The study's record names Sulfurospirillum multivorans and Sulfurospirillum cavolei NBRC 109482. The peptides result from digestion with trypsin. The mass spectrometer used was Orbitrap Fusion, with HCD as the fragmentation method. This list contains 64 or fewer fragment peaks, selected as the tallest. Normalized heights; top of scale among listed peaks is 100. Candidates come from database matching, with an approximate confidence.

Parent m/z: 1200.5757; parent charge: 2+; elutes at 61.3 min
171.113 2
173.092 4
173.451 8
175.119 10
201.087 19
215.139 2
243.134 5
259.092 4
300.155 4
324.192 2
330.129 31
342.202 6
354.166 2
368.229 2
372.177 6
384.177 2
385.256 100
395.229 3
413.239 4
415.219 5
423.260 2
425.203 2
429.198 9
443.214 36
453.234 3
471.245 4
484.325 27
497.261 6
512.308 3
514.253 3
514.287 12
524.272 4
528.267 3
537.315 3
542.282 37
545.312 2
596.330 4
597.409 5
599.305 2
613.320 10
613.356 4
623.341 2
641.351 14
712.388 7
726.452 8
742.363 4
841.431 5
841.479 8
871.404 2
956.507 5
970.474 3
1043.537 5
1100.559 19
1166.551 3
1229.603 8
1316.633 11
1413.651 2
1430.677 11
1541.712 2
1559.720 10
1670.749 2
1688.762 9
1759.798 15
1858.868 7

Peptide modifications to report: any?
No reportable modification.

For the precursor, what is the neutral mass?
2399.137 Da, the result of (m/z minus 1.00728) times 2.

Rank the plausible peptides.
AEELVVAEENSEGSDDEIVPIR 99%

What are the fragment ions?
171.113 is int. VA; 173.092 is a2; 175.119 is y1; 201.087 is b2; 215.139 is int. EL-CO; 243.134 is int. EL; 259.092 is int. EE; 300.155 is int. VAE; 324.192 is int. ELV-H2O; 330.129 is b3; 342.202 is int. ELV; 354.166 is int. EEL-H2O; 368.229 is y3-NH3; 372.177 is int. EEL; 385.256 is y3; 415.219 is a4; 425.203 is b4-H2O; 429.198 is int. VAEE; 443.214 is b4; 471.245 is int. EELV; 484.325 is y4; 514.287 is a5; 524.272 is b5-H2O; 542.282 is b5; 597.409 is y5; 613.356 is a6; 623.341 is b6-H2O; 641.351 is b6; 712.388 is b7; 726.452 is y6; 841.431 is b8; 841.479 is y7; 871.404 is y16-H2O^2; 956.507 is y8; 970.474 is b9; 1043.537 is y9; 1100.559 is y10; 1229.603 is y11; 1316.633 is y12; 1413.651 is y13-NH3; 1430.677 is y13; 1541.712 is y14-H2O; 1559.720 is y14; 1670.749 is y15-H2O; 1688.762 is y15; 1759.798 is y16; 1858.868 is y17

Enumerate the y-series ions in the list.
y1, y3, y4, y5, y6, y7, y8, y9, y10, y11, y12, y13, y14, y15, y16 and y17.

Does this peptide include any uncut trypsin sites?
Missed sites: 0.

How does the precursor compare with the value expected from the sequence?
Calc. m/z 1200.5743, error +1.2 ppm.

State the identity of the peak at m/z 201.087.
m/z 201.087 is identified as b2, representing the first 2 residues (AE), charge 1+.